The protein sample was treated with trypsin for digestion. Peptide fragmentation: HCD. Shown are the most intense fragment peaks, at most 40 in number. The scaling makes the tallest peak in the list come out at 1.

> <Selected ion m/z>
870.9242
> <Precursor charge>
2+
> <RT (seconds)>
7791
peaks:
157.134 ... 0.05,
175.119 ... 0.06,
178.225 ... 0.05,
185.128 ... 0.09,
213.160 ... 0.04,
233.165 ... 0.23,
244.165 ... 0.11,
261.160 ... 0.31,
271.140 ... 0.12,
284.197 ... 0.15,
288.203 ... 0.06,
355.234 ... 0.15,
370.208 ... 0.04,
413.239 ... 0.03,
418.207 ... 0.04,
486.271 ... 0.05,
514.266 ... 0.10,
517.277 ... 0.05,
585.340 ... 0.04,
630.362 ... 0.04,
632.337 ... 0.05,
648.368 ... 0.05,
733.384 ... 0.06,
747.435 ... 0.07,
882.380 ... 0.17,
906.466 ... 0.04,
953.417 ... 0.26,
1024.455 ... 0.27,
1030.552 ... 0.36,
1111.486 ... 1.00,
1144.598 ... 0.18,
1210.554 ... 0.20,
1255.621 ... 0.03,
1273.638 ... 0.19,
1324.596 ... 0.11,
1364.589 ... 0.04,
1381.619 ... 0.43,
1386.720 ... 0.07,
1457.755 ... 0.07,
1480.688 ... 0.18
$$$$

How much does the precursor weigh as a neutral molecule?
Mass (neutral) 1739.834 Da, computed as (m/z − 1.00728) × 2.

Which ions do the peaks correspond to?
175.119 y1 +R | 288.203 y2 +L | 632.337 y5 +SQE | 733.384 y6 +T | 882.380 y7 +C(+45.99) | 953.417 y8 +A | 1024.455 y9 +A | 1111.486 y10 +S | 1210.554 y11 +V | 1381.619 y13 +GN | 1480.688 y14 +V | 261.160 b2 +IF | 630.362 b6 | 1324.596 b13 | 1364.589 y13-NH3 | 514.266 b5-NH3 | 233.165 a2 | 271.140 VGN internal | 370.208 VGNV internal | 418.207 FVGN internal

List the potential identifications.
{"IFVGNVSAAC(+45.99)TSQELR": "99%"}
Another precursor seems to contribute: AIVAIENPADVSVISSR/2 at m/z 870.98, with 185.128 b2 | 284.197 b3 | 355.234 b4 | 648.368 y6 | 747.435 y7 | 1030.552 y10 | 1144.598 y11 | 1273.638 y12 | 1386.720 y13 | 1457.755 y14